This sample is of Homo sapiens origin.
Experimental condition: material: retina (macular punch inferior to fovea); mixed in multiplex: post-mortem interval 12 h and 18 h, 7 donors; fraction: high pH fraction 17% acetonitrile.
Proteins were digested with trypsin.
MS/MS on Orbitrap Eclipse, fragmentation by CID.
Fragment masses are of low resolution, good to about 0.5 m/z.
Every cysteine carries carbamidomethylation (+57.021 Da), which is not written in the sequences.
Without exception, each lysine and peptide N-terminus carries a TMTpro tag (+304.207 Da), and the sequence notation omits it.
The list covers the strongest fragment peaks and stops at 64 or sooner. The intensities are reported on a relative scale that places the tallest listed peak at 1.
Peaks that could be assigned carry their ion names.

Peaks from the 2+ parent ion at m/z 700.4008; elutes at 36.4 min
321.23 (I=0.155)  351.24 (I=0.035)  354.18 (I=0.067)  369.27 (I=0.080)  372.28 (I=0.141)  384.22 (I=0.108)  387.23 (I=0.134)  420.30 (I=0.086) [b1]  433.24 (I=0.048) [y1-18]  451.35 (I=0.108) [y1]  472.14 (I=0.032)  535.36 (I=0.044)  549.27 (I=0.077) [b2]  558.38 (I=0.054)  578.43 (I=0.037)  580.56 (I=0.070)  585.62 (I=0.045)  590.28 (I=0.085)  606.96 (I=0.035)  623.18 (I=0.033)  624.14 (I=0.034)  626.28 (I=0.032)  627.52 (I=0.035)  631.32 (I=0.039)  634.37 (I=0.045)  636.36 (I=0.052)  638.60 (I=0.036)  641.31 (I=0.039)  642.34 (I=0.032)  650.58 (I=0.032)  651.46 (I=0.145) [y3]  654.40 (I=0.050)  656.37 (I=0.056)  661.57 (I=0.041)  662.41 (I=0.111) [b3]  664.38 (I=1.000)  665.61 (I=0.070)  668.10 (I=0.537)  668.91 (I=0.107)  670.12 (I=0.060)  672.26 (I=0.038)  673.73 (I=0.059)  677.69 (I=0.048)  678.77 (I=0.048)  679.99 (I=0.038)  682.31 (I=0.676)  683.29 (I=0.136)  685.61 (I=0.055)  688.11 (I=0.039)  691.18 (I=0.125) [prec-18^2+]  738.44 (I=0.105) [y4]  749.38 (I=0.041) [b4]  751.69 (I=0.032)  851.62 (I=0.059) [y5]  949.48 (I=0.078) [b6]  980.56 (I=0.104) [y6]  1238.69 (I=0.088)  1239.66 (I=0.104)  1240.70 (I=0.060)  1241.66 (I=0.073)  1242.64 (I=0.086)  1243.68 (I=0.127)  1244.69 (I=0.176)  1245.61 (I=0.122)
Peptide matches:
#1 DEISAEK (prob. 0.90)
Modified residues: only the fixed ones
Formula: C48[13C]14H104N10[15N]4O21
Theoretical neutral mass: 1398.7852 Da
Order not fixed by the main ion series: A5-E6